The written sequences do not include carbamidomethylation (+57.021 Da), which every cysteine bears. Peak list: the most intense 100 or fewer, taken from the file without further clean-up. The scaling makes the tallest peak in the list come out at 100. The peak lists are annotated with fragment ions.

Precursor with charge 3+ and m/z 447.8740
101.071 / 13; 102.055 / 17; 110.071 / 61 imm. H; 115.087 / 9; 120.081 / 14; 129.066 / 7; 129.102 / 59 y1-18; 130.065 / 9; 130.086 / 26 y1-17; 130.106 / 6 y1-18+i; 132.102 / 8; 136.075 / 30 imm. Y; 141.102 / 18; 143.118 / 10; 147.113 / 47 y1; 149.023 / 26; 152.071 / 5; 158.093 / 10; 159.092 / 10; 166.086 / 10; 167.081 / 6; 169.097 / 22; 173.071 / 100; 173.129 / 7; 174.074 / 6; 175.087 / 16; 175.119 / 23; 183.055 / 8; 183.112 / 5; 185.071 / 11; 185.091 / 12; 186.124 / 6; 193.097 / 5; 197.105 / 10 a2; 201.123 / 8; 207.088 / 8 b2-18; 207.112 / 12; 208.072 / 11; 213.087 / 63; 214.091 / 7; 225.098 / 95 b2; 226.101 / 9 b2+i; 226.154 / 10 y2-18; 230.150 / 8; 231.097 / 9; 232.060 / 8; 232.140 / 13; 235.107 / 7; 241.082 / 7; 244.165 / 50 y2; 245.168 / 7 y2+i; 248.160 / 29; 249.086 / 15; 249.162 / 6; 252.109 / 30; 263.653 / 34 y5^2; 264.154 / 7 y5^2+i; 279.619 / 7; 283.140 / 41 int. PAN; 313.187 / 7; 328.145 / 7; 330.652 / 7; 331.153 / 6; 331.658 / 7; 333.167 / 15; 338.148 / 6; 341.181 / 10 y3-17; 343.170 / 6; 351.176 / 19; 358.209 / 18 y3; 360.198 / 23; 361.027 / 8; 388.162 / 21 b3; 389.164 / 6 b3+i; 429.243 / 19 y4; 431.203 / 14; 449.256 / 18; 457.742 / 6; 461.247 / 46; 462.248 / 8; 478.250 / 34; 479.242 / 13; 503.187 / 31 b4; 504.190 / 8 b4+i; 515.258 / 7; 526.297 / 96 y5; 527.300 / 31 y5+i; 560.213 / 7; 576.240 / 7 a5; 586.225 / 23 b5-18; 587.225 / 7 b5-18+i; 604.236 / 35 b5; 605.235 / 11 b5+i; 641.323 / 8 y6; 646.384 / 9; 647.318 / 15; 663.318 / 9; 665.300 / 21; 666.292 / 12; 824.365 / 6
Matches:
1. SHYDTPDPANPK 0.99
PTMs: none
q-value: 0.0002
Measured neutral mass: 1340.600 Da

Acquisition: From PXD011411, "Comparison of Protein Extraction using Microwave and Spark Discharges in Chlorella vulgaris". Derived from Chlorella vulgaris. Sample details: material: whole cells; treatment: spark discharge; extract: pellet; time: directly processed. The proteins were cleaved with trypsin. Measured on Q Exactive (HCD).